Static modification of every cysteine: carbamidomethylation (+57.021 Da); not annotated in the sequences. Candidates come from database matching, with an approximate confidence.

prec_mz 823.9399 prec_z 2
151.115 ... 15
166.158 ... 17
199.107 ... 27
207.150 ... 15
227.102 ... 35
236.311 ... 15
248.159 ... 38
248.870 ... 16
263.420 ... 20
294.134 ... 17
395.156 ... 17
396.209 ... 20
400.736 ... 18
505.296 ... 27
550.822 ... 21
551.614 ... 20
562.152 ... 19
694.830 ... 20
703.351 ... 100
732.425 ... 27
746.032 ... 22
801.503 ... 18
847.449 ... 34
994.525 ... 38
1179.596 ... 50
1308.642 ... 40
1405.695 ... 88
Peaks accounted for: 248.159: y2 +TK, 505.296: y5 +ASV, 732.425: y7 +NL, 847.449: y8 +D, 994.525: y9 +F, 1179.596: y11 +GQ, 1308.642: y12 +E, 1405.695: y13 +P, 703.351: y13^2, 694.830: y13-NH3^2, 199.107: int. PE-CO, 227.102: int. PE
Sequence: LKPEGQFDNLASVTK
Est. probability: 99%
Mods: none
Elemental formula: C73H119N19O24
Mass error: -1.4 ppm
Explained intensity: 66%
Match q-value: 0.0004
Source protein: Fe-S oxidoreductase-like protein (Fjoh_4583, A5FB45)
Location: 251-265
Observed mass: 1645.865 Da

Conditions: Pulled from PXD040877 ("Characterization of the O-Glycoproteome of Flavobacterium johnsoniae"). The sample originates from Flavobacterium johnsoniae UW101. Sample conditions: strain: UW101; extract: SDS-PAGE gel bands, trypsin digest. Cleaved with trypsin. The experiment used Orbitrap Fusion Lumos as its mass spectrometer.